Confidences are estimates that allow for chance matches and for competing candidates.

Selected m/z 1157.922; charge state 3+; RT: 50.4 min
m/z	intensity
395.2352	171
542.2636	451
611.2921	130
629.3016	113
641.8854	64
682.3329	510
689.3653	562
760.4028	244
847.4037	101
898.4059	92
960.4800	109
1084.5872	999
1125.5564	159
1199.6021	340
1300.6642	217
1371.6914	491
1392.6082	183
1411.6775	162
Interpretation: QLAVM[+15.9949]SAFLGPDQAATEQLLATDPQVAPW[+31.9898]VQK
Chance of being right: 0.35
Not ruled out: none close
Precursor neutral mass: 3470.744 Da
Fragment matches:
  689.3653 y(5)
  760.4028 y(6)
  1084.5872 y(9)
  1199.6021 y(10)
  1300.6642 y(11)
  1371.6914 y(12)
  395.2352 b(4)-NH3
  542.2636 b(5)-NH3
  629.3016 b(6)-NH3
  847.4037 b(8)-NH3
  960.4800 b(9)-NH3

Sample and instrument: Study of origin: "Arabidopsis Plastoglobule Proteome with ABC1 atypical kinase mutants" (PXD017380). The sample under study is from Arabidopsis thaliana. The digesting enzyme was trypsin. Analysis was carried out on Q Exactive.